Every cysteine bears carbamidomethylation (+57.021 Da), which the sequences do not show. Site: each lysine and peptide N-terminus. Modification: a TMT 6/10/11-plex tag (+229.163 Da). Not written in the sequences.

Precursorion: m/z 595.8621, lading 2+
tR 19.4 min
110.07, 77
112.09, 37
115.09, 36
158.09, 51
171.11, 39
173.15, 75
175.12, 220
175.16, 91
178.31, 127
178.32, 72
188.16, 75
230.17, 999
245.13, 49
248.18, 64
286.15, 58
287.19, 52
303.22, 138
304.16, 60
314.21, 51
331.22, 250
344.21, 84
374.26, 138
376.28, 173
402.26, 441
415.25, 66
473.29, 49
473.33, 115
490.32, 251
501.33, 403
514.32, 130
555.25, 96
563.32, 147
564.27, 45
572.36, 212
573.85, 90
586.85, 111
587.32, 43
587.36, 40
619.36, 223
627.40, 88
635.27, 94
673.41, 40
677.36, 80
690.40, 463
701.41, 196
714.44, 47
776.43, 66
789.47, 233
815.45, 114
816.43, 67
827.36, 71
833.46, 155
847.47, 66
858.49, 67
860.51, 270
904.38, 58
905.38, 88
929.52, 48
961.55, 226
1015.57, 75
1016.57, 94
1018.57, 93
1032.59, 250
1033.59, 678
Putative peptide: TAVAENK (99%)
Calculated mass: 1189.7072 Da | Share of listed intensity explained: 53% | Bond coverage: 6 of 6 | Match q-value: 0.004 | Cleavage: one end was not made by the enzyme | Residues whose order the peaks leave open: none
What each peak is:
171.11  AV internal
230.17  cleaved tag
303.22  a1
331.22  b1
374.26  a2
376.28  y1
402.26  b2
473.29  y2-NH3
473.33  a3
490.32  y2
501.33  b3
572.36  b4
586.85  prec-H2O^2
619.36  y3
673.41  a5
690.40  y4
701.41  b5
789.47  y5
815.45  b6
860.51  y6

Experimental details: Taxonomy: Arabidopsis thaliana. Conditions of this sample: strain: Col-4; material: seedlings; genotype: wild type; medium: half-strength Murashige and Skoog, 1% sucrose, agar; fraction: 5. The enzyme used for digestion was trypsin. Setup: Orbitrap Fusion Lumos, HCD.